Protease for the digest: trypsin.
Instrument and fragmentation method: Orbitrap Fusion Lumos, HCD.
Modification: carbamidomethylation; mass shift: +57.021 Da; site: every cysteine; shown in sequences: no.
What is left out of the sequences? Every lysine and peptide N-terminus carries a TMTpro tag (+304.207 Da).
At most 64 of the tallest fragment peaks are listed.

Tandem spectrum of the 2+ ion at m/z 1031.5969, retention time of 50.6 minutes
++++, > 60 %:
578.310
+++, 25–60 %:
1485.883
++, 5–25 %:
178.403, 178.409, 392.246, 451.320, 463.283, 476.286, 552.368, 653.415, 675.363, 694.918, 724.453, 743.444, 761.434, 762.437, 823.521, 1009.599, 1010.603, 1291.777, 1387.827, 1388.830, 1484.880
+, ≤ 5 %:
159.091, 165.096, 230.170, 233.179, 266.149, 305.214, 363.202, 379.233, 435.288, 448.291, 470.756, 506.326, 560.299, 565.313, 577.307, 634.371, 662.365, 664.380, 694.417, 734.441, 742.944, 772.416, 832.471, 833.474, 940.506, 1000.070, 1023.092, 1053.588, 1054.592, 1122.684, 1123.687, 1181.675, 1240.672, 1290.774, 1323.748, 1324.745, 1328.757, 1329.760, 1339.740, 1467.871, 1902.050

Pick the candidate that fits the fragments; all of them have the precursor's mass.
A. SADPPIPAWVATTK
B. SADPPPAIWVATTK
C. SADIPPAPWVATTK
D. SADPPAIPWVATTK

Option B: SADPPPAIWVATTK.

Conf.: 0.99
Identified fragments:
  159.09 Imm-W
  266.15 int PPA
  305.21 whole tag
  363.20 int PPPA
  379.23 int PPAI
  392.25 b1
  435.29 a2
  451.32 y1
  463.28 b2
  476.29 int PPPAI
  552.37 y2
  560.30 b3-H2O
  565.31 int PPAIW
  578.31 b3
  653.42 y3
  662.37 int PPPAIW
  664.38 int PPAIWV
  675.36 b4
  694.42 y10²⁺
  724.45 y4
  742.94 y11²⁺
  772.42 b5
  823.52 y5
  940.51 b7
  1009.60 y6
  1010.60 y6 M+1
  1053.59 b8
  1054.59 b8 M+1
  1122.68 y7
  1123.69 y7 M+1
  1290.77 y9
  1387.83 y10
  1484.88 y11